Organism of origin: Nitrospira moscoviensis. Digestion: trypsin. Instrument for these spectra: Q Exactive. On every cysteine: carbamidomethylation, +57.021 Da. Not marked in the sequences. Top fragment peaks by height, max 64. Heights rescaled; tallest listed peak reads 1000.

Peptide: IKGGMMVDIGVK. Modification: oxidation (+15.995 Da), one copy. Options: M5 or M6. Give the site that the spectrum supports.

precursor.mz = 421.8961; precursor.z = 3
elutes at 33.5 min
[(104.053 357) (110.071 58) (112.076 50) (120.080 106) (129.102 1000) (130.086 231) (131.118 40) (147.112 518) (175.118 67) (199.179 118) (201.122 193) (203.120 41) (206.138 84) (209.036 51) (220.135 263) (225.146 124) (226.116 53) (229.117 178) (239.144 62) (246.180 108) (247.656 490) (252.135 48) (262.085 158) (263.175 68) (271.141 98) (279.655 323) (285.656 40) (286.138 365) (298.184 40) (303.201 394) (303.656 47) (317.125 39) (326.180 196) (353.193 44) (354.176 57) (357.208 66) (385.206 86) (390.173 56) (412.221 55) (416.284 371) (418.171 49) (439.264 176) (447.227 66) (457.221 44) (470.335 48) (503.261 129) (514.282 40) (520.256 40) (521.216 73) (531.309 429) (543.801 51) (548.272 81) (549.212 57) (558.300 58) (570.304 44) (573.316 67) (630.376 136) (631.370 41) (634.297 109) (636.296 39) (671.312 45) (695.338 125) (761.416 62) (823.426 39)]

Assigned site M5: IKGGM[Oxidation]MVDIGVK. The signal assigned to b5^2 at 252.135, b5 at 503.261 and y7 at 761.416 is compatible with M5 and not with M6.

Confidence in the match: high, 99%
Fragment assignments:
129.102,y1-H2O
147.112,y1
531.309,y5
303.201,y3
416.284,y4
286.138,internal-DIG
104.053,imm(M)
130.086,y1-NH3
439.264,b5-CH4SO
262.085,internal-GGM[Oxidation]
630.376,y6
503.261,b5
634.297,b6
246.180,y2
385.206,internal-VDIG
761.416,y7
252.135,b5^2
570.304,b6-CH4SO
514.282,y5-NH3